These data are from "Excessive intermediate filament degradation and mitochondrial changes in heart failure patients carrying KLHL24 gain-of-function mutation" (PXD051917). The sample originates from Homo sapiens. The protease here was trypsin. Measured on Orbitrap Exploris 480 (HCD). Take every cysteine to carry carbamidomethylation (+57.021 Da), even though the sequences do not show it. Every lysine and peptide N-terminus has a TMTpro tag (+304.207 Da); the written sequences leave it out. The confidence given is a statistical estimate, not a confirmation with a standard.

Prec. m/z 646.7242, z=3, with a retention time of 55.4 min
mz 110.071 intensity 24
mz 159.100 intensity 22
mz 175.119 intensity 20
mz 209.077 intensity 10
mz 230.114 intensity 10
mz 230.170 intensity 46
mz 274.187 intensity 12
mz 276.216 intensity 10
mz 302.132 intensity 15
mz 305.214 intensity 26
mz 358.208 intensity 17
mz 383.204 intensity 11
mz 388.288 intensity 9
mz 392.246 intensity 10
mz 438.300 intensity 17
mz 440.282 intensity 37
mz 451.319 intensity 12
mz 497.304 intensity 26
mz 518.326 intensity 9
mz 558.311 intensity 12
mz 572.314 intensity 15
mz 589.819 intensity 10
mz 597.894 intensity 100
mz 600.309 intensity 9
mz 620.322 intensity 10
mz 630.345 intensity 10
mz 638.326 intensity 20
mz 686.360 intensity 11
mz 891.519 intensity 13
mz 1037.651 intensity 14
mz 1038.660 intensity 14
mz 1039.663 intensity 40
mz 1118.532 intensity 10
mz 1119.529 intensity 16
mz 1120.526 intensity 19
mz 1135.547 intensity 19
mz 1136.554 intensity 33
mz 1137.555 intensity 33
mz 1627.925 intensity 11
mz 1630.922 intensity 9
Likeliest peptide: AEDGHAVAKK (prob. 60%)
Neutral mass: 1937.151 Da
Labelled peaks: immonium H 110.071; cleaved tag 305.214; y1 451.319; b3 620.322